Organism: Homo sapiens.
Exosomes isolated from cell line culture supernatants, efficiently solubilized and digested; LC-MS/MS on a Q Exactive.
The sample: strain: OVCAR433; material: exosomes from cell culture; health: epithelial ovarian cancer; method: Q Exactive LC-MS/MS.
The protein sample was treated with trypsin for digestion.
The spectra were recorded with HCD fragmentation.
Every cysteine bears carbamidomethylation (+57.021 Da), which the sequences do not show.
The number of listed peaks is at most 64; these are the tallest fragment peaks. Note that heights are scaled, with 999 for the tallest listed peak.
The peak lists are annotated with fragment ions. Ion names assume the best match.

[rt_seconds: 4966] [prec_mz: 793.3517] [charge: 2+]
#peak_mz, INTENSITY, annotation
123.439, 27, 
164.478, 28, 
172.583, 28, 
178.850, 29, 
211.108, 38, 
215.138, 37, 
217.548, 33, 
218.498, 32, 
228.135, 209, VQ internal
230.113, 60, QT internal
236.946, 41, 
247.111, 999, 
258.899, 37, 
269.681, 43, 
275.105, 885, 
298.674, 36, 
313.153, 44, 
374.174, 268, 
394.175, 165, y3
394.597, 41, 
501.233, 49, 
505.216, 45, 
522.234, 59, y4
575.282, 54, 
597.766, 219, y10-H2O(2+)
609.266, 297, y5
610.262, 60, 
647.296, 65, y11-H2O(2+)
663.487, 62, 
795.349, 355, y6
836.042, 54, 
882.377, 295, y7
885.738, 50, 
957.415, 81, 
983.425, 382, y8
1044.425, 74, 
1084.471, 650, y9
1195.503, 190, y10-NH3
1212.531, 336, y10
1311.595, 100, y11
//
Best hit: CIVQTTSWSQCSK with an M+1 precursor
ID confidence: 0.90
Modified residues: only the fixed ones; Formula: C65H105N19O23S2; Cleavages seen: 9 of 12; Organism: Homo sapiens; Order taken from the database: C1-I2, C11-K13